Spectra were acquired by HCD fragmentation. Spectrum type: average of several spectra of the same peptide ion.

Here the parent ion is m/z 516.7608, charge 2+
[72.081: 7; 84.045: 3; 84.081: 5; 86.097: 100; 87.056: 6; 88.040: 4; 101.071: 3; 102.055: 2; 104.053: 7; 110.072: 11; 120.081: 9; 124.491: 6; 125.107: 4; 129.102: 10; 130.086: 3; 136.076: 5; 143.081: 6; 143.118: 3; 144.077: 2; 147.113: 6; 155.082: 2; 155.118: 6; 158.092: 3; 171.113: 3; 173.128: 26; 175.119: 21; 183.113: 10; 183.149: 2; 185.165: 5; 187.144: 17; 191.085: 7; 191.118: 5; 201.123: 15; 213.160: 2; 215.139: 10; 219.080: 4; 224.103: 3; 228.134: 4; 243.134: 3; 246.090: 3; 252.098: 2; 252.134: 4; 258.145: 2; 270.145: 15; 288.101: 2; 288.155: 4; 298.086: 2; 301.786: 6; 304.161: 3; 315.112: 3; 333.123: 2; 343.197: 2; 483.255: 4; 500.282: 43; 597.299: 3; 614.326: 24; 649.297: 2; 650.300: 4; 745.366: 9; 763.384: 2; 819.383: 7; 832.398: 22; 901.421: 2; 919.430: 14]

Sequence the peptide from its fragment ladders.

Precursor: m/z 516.7608; charge: 2+; neutral mass: 1031.507 Da.

The y series goes from the C-terminus, and its starting value is water plus a proton (19.018):
y1 175.119: +156.101 = R
y2 304.161: +129.042 = E
y4 500.282: +196.121 = a gap that fits P + V (order open)
y5 614.326: +114.044 = N
y6 745.366: +131.040 = M
y7 832.398: +87.032 = S
y8 919.430: +87.032 = S
Intact peptide (MH+) less the final y ion: 113.08 = L/I

b series, N-terminal residue first, counted from a proton (1.007):
b2 201.123: +200.116 = a gap that fits L/I + S, or T + V (order open)
b3 288.155: +87.032 = S

So far the sequence reads LSSMN(196.121 Da)ER, with masses in place of the unread parts. Each L may be isoleucine.

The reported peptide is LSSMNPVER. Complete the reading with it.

196.121 Da is PV, whose residues add up to 196.121.
Its calculated mass is 1031.507 Da, and the precursor gives 1031.507.

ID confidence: 0.99
What each peak is: 72.081 is imm(V) | 84.045 is imm(E-H2O) | 86.097 is imm(L/I) | 87.056 is imm(N) | 102.055 is imm(E) | 104.053 is imm(M) | 158.092 is y1-NH3+ | 173.128 is a2+ | 175.119 is y1+ | 183.113 is b2-H2O+ | 191.085 is internal SM-CO | 201.123 is b2+ | 219.080 is internal SM | 246.090 is internal MN | 270.145 is b3-H2O+ | 288.155 is b3+ | 304.161 is y2+ | 315.112 is internal SMN-H2O | 333.123 is internal SMN | 483.255 is y4-NH3+ | 500.282 is y4+ | 597.299 is y5-NH3+ | 614.326 is y5+ | 745.366 is y6+ | 832.398 is y7+ | 901.421 is y8-H2O+ | 919.430 is y8+